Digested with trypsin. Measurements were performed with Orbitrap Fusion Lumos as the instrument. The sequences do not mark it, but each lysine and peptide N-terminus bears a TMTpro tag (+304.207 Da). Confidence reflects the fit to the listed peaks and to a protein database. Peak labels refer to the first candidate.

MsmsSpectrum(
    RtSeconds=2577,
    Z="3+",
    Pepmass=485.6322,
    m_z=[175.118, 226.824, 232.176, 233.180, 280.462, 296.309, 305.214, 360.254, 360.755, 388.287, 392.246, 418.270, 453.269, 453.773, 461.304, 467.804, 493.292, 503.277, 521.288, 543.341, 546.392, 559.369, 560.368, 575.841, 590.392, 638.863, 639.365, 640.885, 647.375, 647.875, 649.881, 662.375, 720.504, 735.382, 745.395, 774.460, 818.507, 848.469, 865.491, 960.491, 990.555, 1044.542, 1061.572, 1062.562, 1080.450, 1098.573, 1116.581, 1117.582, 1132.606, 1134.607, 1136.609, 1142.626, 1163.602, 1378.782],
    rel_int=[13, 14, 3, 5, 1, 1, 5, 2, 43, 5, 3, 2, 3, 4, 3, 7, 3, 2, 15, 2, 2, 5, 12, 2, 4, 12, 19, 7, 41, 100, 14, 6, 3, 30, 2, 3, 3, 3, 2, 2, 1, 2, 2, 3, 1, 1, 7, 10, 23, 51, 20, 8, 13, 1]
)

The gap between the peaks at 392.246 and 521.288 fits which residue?
Gap of 129.042 observed, consistent with residue mass 129.043 for glutamate (E).

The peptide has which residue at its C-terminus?
Arginine (R).

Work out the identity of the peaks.
175.118 -> y1; 720.504 -> y3; 360.755 -> y3²⁺; 418.270 -> y4²⁺; 467.804 -> y5²⁺; 392.246 -> b1; 521.288 -> b2; 735.382 -> b4; 848.469 -> b5; 640.885 -> b6²⁺; 590.392 -> y2-NH3; 818.507 -> y4-NH3; 503.277 -> b2-H2O; 493.292 -> a2; 305.214 -> cleaved tag

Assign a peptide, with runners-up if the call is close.
SEVDLKR
P(correct): 0.99

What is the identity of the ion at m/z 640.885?
You are looking at b6²⁺ at m/z 640.885, which corresponds to the first 6 residues (SEVDLK), charge 2+.

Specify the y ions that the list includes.
y1, y3, y4 and y5.